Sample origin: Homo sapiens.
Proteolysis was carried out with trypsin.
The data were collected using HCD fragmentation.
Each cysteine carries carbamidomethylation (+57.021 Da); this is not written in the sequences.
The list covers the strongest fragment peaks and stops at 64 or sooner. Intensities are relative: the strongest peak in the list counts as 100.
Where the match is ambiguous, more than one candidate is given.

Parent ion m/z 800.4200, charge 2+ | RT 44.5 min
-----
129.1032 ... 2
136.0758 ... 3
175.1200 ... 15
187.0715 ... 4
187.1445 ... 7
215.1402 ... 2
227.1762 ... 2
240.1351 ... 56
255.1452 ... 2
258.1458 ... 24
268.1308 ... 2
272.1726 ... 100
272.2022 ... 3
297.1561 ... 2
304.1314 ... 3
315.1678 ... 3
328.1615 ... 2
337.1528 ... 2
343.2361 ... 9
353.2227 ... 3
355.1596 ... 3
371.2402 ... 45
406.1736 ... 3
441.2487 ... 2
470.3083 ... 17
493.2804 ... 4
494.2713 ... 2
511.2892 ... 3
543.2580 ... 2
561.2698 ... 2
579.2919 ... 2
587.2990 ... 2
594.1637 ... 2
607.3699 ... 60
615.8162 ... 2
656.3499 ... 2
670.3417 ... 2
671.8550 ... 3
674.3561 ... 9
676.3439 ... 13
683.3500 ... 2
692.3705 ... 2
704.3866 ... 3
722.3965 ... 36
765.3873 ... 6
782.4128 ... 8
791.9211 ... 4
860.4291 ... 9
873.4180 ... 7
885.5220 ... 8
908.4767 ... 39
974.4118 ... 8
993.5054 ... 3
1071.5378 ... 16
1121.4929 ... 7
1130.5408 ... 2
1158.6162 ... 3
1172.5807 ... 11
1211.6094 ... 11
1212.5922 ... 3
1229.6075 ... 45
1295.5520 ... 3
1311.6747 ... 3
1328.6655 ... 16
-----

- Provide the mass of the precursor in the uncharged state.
  1598.825 Da, the result of (m/z minus 1.00728) times 2.

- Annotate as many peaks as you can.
  175.1200: y1 | 272.1726: y2 | 371.2402: y3 | 470.3083: y4 | 607.3699: y5 | 722.3965: y6 | 908.4767: y7 | 1071.5378: y8 | 1172.5807: y9 | 671.8550: y11^2 | 258.1458: b3 | 692.3705: b7 | 1130.5408: b10 | 1229.6075: b11 | 1328.6655: b12 | 255.1452: y2-NH3 | 1211.6094: y10-H2O | 240.1351: b3-H2O | 353.2227: b4-H2O | 511.2892: b6-H2O | 674.3561: b7-H2O | 860.4291: b8-H2O | 1212.5922: b11-NH3 | 227.1762: internal LI | 136.0758: immonium Y

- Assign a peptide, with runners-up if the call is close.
  GSLIGTYWN[Deamidated]HVVPR (0.99)

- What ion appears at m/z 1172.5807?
  m/z 1172.5807 is y9: the last 9 residues (TYWNHVVPR), charge 1+.

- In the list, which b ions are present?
  b3, b7, b10, b11 and b12.

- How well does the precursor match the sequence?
  Theory gives m/z 800.4175; the error is then +3.1 ppm.